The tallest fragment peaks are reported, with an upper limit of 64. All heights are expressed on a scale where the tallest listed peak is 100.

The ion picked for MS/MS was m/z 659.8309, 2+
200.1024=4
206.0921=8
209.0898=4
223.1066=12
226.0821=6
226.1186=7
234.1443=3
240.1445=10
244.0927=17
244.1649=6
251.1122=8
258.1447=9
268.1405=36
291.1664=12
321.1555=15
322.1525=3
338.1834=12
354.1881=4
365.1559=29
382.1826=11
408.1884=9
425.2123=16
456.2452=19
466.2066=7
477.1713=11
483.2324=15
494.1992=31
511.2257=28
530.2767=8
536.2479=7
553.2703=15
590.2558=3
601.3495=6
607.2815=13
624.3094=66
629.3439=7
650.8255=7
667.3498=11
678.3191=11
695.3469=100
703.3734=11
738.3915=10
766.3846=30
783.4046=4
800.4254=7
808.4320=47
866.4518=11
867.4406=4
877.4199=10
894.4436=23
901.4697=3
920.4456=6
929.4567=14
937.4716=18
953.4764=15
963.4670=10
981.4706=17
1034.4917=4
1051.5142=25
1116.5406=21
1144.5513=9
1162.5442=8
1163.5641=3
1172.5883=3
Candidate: (pyro)-QRNELAAQSYR [high]
Bonds covered: 8 of 10
Protein: Trichohyalin-plectin-homology domain-containing protein (LMXM_36_4910, E9ATS5)
Position in protein: 309-319
Species: Leishmania mexicana
Residues whose order the peaks leave open: Q1-R2, Y10-R11
Peak labels:
200.1024=4 <int(AQ)>
206.0921=8 <?>
209.0898=4 <?>
223.1066=12 <?>
226.0821=6 <int(NE-H2O)>
226.1186=7 <?>
234.1443=3 <?>
240.1445=10 <a(2)+>
244.0927=17 <int(NE)>
244.1649=6 <?>
251.1122=8 <b(2)-NH3+>
258.1447=9 <?>
268.1405=36 <b(2)+>
291.1664=12 <?>
321.1555=15 <y(2)-NH3+>
322.1525=3 <?>
338.1834=12 <y(2)+>
354.1881=4 <a(3)+>
365.1559=29 <b(3)-NH3+>
382.1826=11 <b(3)+>
408.1884=9 <y(3)-NH3+>
425.2123=16 <y(3)+>
456.2452=19 <?>
466.2066=7 <?>
477.1713=11 <?>
483.2324=15 <a(4)+>
494.1992=31 <b(4)-NH3+>
511.2257=28 <b(4)+>
530.2767=8 <?>
536.2479=7 <y(4)-NH3+>
553.2703=15 <y(4)+>
590.2558=3 <?>
601.3495=6 <?>
607.2815=13 <b(5)-NH3+>
624.3094=66 <b(5)+>
629.3439=7 <?>
650.8255=7 <parent-H2O++>
667.3498=11 <a(6)+>
678.3191=11 <b(6)-NH3+>
695.3469=100 <b(6)+>
703.3734=11 <?>
738.3915=10 <a(7)+>
766.3846=30 <b(7)+>
783.4046=4 <?>
800.4254=7 <?>
808.4320=47 <y(7)+>
866.4518=11 <a(8)+>
867.4406=4 <?>
877.4199=10 <b(8)-NH3+>
894.4436=23 <b(8)+>
901.4697=3 <?>
920.4456=6 <y(8)-NH3+>
929.4567=14 <?>
937.4716=18 <y(8)+>
953.4764=15 <a(9)+>
963.4670=10 <b(9)-H2O+>
981.4706=17 <b(9)+>
1034.4917=4 <y(9)-NH3+>
1051.5142=25 <y(9)+>
1116.5406=21 <?>
1144.5513=9 <?>
1162.5442=8 <?>
1163.5641=3 <?>
1172.5883=3 <?>

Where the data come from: The sample was obtained from Leishmania mexicana MHOM/GT/2001/U1103. Recorded for this sample: strain: MHOM/GT/2001/U1103 Cas9 T7; material: flagellar skeletons (axonemes) of promastigotes; genotype: parental (Cas9 T7); extract: detergent- and salt-insoluble flagellar skeleton fraction. Proteolysis: trypsin. Acquired on Q Exactive with HCD.